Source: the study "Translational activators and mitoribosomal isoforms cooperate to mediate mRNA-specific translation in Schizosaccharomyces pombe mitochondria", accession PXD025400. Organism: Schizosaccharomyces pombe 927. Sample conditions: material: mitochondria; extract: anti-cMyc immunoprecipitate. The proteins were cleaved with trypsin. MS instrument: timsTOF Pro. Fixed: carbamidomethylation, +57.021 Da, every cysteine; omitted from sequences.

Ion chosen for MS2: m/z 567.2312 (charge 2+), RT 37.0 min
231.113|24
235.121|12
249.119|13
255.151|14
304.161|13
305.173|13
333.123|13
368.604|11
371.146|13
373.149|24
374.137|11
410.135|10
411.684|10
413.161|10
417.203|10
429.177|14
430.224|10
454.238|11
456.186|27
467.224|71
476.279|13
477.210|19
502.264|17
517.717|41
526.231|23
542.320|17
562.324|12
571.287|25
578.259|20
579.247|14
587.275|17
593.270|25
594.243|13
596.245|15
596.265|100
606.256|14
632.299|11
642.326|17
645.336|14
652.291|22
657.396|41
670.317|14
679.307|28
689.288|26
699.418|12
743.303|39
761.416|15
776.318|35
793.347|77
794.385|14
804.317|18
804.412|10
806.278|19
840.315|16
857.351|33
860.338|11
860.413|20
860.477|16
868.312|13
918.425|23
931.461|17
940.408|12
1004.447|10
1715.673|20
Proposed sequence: EFNM[+15.9949]EYER
Conf.: 99%
Cleavages seen: 5 of 7; Protein: Protein bem46 (bem46, P54069); Precursor neutral mass: 1132.448 Da; Order taken from the database: E1-F2, E7-R8
What each peak is: 304.161 -> y2, 373.149 -> b3-H2O, 374.137 -> b3-NH3, 429.177 -> y6++, 467.224 -> y3, 578.259 -> y4-H2O, 579.247 -> y4-NH3, 596.265 -> y4, 679.307 -> y5-CH4SO, 743.303 -> y5, 793.347 -> y6-CH4SO, 840.315 -> y6-NH3, 857.351 -> y6